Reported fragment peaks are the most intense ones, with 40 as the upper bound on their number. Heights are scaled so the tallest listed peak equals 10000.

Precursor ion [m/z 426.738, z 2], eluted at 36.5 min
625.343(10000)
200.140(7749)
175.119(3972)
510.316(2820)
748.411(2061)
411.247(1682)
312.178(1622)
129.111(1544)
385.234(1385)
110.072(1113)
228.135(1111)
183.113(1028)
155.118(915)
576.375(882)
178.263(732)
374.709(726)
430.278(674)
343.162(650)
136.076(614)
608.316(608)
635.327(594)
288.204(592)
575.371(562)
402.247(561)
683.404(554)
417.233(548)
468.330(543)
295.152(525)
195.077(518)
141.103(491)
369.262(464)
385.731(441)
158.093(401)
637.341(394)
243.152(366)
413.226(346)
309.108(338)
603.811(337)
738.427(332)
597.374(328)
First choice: NIDVVHR (confidence 0.99)
Formula: C36H61N13O11 | Monoisotopic mass: 851.4613 Da | Explained intensity: 64% | Taxon: Rhizobium etli | Observed mass: 851.461 Da
Marked peaks:
175.12,y(1)
312.18,y(2)
411.25,y(3)
510.32,y(4)
625.34,y(5)
738.43,y(6)
228.14,b(2)
343.16,b(3)
158.09,y(1)-NH3
295.15,y(2)-NH3
608.32,y(5)-NH3
200.14,a(2)
110.07,immonium H

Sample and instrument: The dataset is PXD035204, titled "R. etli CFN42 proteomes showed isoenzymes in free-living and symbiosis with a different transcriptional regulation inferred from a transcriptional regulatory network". Organism: Rhizobium etli CFN 42. Sample details: strain: CFN42; material: free-living cells; setting: free-living culture; time: 6 h growth; medium: minimal medium with ammonium chloride and succinate. The digestion used trypsin. Note that the data were acquired on LTQ with HCD fragmentation.